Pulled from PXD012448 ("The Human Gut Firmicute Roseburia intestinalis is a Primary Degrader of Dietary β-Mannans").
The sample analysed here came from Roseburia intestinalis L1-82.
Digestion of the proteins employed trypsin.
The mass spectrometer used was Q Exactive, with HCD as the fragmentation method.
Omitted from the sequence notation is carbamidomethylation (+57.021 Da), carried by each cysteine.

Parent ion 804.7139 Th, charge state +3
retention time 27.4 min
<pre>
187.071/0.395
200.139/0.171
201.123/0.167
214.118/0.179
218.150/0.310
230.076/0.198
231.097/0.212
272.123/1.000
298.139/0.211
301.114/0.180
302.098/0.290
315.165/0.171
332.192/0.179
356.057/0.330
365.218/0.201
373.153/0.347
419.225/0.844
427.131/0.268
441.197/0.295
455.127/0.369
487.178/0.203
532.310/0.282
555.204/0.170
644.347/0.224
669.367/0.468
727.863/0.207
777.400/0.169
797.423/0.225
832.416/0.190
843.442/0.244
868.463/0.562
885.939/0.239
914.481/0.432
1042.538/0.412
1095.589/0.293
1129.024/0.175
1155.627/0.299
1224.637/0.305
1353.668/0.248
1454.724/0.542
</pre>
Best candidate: GVDADNADTVTEENLAQHISNAK [secure, 99%]
PTMs: none | Monoisotopic mass: 2411.1201 Da | Error: -0.1 ppm | Share of listed intensity explained: 62% | Bonds covered: 13 of 22 | Source protein: Hydroxyethylthiazole kinase (thiM, C7GD14) | Taxon: Roseburia intestinalis | Order taken from the database: G1-D3, A4-T9, N14-L15, A22-K23
Annotation:
218.150 → y2
332.192 → y3
419.225 → y4
532.310 → y5
669.367 → y6
797.423 → y7
868.463 → y8
1095.589 → y10
1224.637 → y11
1353.668 → y12
1454.724 → y13
727.863 → y13^2
777.400 → y14^2
272.123 → b3
200.139 → y2-18
201.123 → y2-17
315.165 → y3-17
555.204 → b6-17
187.071 → int(DA)
230.076 → int(DN)
231.097 → int(TE)
301.114 → int(ADN)
302.098 → int(DAD)